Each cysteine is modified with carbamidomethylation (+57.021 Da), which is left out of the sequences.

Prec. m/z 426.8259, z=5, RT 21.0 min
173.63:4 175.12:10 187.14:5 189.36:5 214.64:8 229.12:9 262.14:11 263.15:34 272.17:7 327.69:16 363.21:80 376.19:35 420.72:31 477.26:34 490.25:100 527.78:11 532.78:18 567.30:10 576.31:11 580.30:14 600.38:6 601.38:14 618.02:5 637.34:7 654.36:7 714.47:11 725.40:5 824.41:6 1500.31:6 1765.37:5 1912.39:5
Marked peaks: y1 at 175.12, y2 at 272.17, y3++ at 214.64, y5 at 654.36, y5++ at 327.69, y6 at 725.40, y6++ at 363.21, y7++ at 420.72, y8++ at 477.26, y9++ at 527.78, y10++ at 576.31, b4++ at 263.15, b6++ at 376.19, b8++ at 490.25, y5-NH3 at 637.34, y10-H2O++ at 567.30, b10-H2O++ at 580.30, internal LD at 229.12
Plausible peptides:
- RPRDPELDPTLDAPERPR | 0.99
PTMs: none
Formula: C90H148N30O30
Calculated monoisotopic mass: 2129.0978 Da
Error: -2.2 ppm
Backbone bonds with an ion: 11 of 17
Residues whose order the peaks leave open: R1-D4, P5-E6, L7-D8, P14-E15

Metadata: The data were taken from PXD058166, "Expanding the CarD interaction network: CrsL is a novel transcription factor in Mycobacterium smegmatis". The origin of the sample is Mycolicibacterium smegmatis. Experimental condition: material: cells; genotype: wild type (untagged); time: stationary phase (24 h); medium: Middlebrook 7H9 with 0.2% glycerol and 0.05% Tween 80; extract: anti-FLAG immunoprecipitation eluate. The digest was prepared with trypsin. The mass spectrometer used was Orbitrap Fusion Lumos, with HCD as the fragmentation method.